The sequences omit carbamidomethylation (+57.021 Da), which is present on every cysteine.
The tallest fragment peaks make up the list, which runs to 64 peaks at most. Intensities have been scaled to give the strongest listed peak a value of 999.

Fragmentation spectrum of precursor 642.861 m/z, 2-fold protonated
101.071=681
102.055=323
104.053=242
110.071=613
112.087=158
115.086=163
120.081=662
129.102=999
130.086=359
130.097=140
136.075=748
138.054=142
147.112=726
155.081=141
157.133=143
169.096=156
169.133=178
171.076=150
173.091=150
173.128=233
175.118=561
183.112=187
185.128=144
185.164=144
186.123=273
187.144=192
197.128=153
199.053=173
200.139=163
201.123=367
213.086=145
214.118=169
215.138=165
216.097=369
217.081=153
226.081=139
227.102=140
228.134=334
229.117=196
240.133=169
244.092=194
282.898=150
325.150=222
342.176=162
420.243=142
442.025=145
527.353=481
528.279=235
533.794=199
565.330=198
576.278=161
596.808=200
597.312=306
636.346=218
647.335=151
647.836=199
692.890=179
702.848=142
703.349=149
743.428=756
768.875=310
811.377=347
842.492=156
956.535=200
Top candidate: LSQNVSEPLGLK (0.99)
PTMs: none | Calculated mass: 1283.7085 Da | Intensity explained: 34% | From protein: Ribonuclease P/MRP 38 subunit (RPP38, A0A671UQM3) | Residues: 158-169 | Taxon: Sparus aurata | Neutral mass: 1283.707 Da | Order not shown by the fragments: L1-S2, S6-E7, P8-L11
Fragment assignments: y1 at 147.112, y5 at 527.353, y7 at 743.428, y8 at 842.492, y9 at 956.535, b2 at 201.123, y1-18 at 129.102, y1-17 at 130.086, y10-18(2+) at 533.794, b2-18 at 183.112, a2 at 173.128, internal QNV at 342.176, immonium Q at 101.071, immonium E at 102.055

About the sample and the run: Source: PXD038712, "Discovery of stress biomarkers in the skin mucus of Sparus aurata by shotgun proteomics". The sample analysed here came from Sparus aurata. Sample details: material: skin mucus; treatment: hypoxia. Digestion of the proteins employed trypsin. Data were collected on Q Exactive.